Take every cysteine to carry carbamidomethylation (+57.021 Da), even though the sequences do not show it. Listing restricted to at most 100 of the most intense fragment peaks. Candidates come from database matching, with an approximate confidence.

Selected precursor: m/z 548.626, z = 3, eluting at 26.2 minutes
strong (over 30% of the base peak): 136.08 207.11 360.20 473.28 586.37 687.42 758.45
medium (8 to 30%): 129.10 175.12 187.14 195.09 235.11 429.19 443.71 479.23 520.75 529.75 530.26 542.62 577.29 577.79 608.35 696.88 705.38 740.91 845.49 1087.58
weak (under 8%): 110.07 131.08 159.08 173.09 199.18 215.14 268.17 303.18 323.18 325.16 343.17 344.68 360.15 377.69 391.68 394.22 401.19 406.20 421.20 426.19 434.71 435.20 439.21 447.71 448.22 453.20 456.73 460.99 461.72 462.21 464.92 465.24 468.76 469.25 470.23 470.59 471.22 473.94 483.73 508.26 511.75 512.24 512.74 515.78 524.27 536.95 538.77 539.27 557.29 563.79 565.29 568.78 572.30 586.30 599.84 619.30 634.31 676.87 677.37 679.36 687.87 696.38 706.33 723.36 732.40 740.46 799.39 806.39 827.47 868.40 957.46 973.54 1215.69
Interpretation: YAGHKNQSATLLGQR
Reliability: 99%
Molecular formula: C70H114N24O22
Theoretical neutral mass: 1642.8540 Da
Share of listed intensity explained: 81%
Cleavages seen: 14 of 14
Protein: T-complex protein 10A homolog 1 (TCP10L, Q8TDR4)
Organism: Homo sapiens
Assigned peaks:
m/z 175.12: y(1)
m/z 303.18: y(2)
m/z 360.20: y(3)
m/z 473.28: y(4)
m/z 586.37: y(5)
m/z 687.42: y(6)
m/z 758.45: y(7)
m/z 845.49: y(8)
m/z 973.54: y(9)
m/z 1087.58: y(10)
m/z 1215.69: y(11)
m/z 608.35: y(11)^2
m/z 676.87: y(12)^2
m/z 705.38: y(13)^2
m/z 470.59: y(13)^3
m/z 740.91: y(14)^2
m/z 235.11: b(2)
m/z 429.19: b(4)
m/z 557.29: b(5)
m/z 799.39: b(7)
m/z 443.71: b(8)^2
m/z 957.46: b(9)
m/z 479.23: b(9)^2
m/z 529.75: b(10)^2
m/z 586.30: b(11)^2
m/z 343.17: y(3)-NH3
m/z 827.47: y(8)-H2O
m/z 599.84: y(11)-NH3^2
m/z 696.38: y(13)-H2O^2
m/z 696.88: y(13)-NH3^2
m/z 732.40: y(14)-NH3^2
m/z 539.27: b(5)-H2O
m/z 391.68: b(7)-NH3^2
m/z 868.40: b(8)-H2O
m/z 434.71: b(8)-H2O^2
m/z 435.20: b(8)-NH3^2
m/z 470.23: b(9)-H2O^2
m/z 520.75: b(10)-H2O^2
m/z 577.29: b(11)-H2O^2
m/z 207.11: a(2)
m/z 401.19: a(4)
m/z 542.62: precursor-H2O^3
m/z 131.08: internal SA-CO
m/z 159.08: internal SA
m/z 173.09: internal AT
m/z 187.14: internal TL-CO
m/z 195.09: internal GH
m/z 215.14: internal TL
m/z 323.18: internal GHK
m/z 394.22: internal AGHK
m/z 508.26: internal HKNQ
m/z 110.07: imm H
m/z 136.08: imm Y
m/z 577.79: b(11)-H2O^2 13C
m/z 677.37: y(12)^2 13C

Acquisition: Sample origin: Homo sapiens. The peptides come from proteins digested with trypsin. Fragmentation = HCD.